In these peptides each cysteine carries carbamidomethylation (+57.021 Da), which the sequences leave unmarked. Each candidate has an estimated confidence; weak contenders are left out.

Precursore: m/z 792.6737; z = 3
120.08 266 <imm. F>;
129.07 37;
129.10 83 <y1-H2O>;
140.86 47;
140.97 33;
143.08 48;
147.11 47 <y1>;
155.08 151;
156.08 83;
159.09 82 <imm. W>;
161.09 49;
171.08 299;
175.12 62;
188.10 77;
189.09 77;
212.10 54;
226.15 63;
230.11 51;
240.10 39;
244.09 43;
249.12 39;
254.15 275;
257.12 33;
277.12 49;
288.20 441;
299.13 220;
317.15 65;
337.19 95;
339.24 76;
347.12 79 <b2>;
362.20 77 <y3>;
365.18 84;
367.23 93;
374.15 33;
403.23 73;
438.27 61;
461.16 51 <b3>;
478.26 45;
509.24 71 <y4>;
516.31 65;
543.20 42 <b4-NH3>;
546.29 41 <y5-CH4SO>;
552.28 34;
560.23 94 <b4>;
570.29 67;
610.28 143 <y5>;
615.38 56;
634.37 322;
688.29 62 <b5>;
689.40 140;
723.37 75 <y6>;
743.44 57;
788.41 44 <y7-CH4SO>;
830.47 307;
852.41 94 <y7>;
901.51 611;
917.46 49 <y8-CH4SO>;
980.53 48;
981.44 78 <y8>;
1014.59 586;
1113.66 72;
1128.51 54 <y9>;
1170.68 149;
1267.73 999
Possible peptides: {"WCNVQSTQDEFEELTM[Oxidation]SQK": 0.99}
PTMs: oxidation on M16; Elemental formula: C99H150N26O38S2; Precursor mass error: -2.2 ppm; Intensity explained: 19%; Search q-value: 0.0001; Organism: Homo sapiens; Neutral mass: 2374.999 Da

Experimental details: The specimen is from Homo sapiens. Conditions of this sample: strain: hTERT ipn02.3 2lambda Schwann cell line; material: cultured Schwann cells; genotype: NF2 knockout; clone: NF2 knockout clone 3; medium: DMEM with 10% fetal bovine serum; extract: multiplexed kinase inhibitor bead (MIB) enrichment. The protease used was trypsin. The spectra come from Q Exactive HF, and fragmentation was by HCD.